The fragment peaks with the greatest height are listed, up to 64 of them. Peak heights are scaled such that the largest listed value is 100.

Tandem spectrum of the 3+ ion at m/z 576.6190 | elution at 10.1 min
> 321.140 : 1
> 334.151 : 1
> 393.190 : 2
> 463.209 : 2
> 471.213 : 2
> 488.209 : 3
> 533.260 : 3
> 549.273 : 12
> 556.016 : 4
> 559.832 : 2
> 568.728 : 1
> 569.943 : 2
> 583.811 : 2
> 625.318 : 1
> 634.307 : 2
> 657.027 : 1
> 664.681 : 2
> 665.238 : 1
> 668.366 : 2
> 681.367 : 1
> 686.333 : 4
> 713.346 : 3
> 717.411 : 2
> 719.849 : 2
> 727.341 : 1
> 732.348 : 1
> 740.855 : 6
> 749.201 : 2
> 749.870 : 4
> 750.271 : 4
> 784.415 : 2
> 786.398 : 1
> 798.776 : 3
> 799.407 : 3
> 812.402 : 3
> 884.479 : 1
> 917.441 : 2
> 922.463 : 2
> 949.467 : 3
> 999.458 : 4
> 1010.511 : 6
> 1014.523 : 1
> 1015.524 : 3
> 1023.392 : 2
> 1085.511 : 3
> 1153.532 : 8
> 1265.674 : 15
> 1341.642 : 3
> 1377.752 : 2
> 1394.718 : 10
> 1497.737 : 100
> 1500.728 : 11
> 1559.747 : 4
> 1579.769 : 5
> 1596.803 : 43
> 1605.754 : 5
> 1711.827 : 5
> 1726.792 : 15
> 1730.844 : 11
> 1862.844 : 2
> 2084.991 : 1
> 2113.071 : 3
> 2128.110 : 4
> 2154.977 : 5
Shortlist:
* MVCEVRPQVHPNYR - firm
Modifications: none; Matched intensity: 55%; Bonds covered: 8 of 13; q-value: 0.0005; Protein match: V-type proton ATPase subunit G 2 (Atp6v1g2, Q9WTT4); Precursor neutral mass: 1726.835 Da; Stretches of unproven order: P7-V9, P11-R14
Fragment assignments:
549.273: y4
583.811: y9 2+
686.333: y5
740.855: y12-NH3 2+
1010.511: y8
1265.674: y10
1394.718: y11
1497.737: y12
1579.769: y13-NH3
1596.803: y13

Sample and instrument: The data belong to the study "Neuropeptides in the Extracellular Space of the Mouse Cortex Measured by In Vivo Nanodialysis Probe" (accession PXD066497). Source species: Mus musculus. Note that the peptides were measured with no protease digestion. The instrument was timsTOF Pro.